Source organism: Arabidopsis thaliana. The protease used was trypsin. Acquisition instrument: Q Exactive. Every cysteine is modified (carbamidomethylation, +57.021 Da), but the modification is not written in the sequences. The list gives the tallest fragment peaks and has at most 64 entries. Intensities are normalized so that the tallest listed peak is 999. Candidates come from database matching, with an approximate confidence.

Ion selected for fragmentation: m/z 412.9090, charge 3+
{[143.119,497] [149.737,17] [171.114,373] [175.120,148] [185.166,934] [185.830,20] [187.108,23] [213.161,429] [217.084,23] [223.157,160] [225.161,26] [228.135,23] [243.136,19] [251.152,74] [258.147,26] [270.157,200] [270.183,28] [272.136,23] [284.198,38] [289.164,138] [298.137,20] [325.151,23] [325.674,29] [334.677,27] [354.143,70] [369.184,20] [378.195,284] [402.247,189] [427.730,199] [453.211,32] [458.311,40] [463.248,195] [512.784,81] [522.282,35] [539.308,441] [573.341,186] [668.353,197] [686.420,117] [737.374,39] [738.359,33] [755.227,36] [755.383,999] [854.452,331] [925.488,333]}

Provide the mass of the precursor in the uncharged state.
The calculation (m/z − 1.00728) × 3 returns 1235.705 Da.

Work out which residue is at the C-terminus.
R, that is, arginine.

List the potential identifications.
- VLVAVSEHINR (prob. 99%)

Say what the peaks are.
- 143.119: int. VA-CO
- 171.114: int. VA
- 175.120: y1
- 185.166: a2
- 187.108: int. VS
- 213.161: b2
- 217.084: int. SE
- 223.157: int. HI-CO
- 228.135: int. IN
- 251.152: int. HI
- 258.147: int. AVS
- 270.157: y4^2
- 270.183: int. VAV
- 272.136: y2-NH3
- 284.198: int. LVA
- 289.164: y2
- 325.674: y5-H2O^2
- 334.677: y5^2
- 354.143: int. SEH
- 378.195: y6^2
- 402.247: y3
- 427.730: y7^2
- 453.211: int. VSEH
- 463.248: y8^2
- 512.784: y9^2
- 522.282: y4-NH3
- 539.308: y4
- 668.353: y5
- 737.374: y6-H2O
- 738.359: y6-NH3
- 755.383: y6
- 854.452: y7
- 925.488: y8

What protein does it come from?
Isocitrate lyase (ICL, P28297), residues 220 to 230 (not unique: other genes encoding it, 1).